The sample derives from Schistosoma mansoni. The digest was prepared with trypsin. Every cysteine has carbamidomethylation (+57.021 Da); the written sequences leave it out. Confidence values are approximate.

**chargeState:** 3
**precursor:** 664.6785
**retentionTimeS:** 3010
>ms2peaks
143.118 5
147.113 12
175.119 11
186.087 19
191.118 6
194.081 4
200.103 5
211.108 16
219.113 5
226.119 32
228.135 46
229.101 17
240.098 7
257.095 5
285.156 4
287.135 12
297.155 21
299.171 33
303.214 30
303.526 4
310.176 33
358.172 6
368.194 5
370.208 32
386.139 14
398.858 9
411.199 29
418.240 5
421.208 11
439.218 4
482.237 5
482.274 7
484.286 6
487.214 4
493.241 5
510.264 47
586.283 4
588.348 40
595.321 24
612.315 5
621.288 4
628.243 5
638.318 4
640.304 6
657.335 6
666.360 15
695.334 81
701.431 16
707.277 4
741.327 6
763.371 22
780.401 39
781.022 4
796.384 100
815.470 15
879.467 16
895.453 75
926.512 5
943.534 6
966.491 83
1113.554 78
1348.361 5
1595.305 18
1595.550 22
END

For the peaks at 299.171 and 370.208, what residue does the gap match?
The residue matching the gap of 71.037 is alanine (A), residue mass 71.037.

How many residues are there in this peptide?
Its length is 19 residues.

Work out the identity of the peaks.
147.113,y1 +K
310.176,y2 +Y
439.218,y3 +E
638.318,y5 +QA
695.334,y6 +G
796.384,y7 +T
895.453,y8 +V
966.491,y9 +A
1113.554,y10 +F
228.135,b2 +VQ
299.171,b3 +A
370.208,b4 +A
595.321,b6 +PQ
666.360,b7 +A
780.401,b8 +N
879.467,b9 +V
421.208,y3-H2O
621.288,y5-NH3
211.108,b2-NH3
186.087,AN internal
191.118,FA-CO internal
200.103,QA internal
219.113,FA internal
226.119,PQ internal
285.156,ANV internal
287.135,TGQ internal
297.155,APQ internal
358.172,TGQA internal
368.194,QAAP internal
411.199,PQAN internal
510.264,PQANV internal
657.335,PQANVF internal

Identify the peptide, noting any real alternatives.
VQAAPQANVFAVTGQAEYK (high, 99%)

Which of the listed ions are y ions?
y1, y2, y3, y5, y6, y7, y8, y9 and y10.